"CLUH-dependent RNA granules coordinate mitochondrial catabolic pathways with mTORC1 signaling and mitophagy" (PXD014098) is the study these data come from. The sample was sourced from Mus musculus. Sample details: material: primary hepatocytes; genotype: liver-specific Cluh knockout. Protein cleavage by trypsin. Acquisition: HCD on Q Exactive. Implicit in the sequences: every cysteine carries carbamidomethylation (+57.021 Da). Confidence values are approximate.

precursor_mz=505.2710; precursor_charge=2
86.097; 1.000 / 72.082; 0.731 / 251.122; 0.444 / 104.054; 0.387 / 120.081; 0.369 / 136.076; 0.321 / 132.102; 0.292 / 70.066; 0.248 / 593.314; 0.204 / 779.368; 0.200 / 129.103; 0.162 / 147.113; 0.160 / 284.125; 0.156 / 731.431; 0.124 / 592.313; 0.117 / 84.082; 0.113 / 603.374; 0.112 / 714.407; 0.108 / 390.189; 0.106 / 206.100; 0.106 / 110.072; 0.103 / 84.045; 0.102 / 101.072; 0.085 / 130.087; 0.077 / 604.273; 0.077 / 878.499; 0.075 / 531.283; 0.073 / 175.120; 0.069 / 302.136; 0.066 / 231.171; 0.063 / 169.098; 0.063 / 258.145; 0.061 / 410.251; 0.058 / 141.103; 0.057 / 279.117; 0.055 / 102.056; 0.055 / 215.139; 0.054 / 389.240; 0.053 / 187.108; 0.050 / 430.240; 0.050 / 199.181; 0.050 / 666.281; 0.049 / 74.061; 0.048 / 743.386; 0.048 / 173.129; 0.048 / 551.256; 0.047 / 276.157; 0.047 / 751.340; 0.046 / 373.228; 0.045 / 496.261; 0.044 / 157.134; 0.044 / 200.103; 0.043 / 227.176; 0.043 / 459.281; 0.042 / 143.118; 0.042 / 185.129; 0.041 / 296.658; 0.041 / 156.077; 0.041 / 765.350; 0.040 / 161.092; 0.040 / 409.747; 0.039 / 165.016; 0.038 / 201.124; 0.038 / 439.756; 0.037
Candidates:
1. MFQTLIQ(deam)K 0.80
2. something else 0.20
Assignments:
86.097 L/I immonium
251.122 a2
104.054 M immonium
120.081 F immonium
129.103 y1-H2O
147.113 y1
731.431 y6
84.082 K-NH3 immonium
603.374 y5
714.407 y6-NH3
84.045 Q-NH3 immonium
101.072 Q immonium
130.087 y1-NH3
878.499 y7
258.145 y2-H2O
279.117 b2
215.139 int TL
389.240 y3
199.181 int LI-CO
74.061 T immonium
276.157 y2
227.176 int LI
439.756 y7^2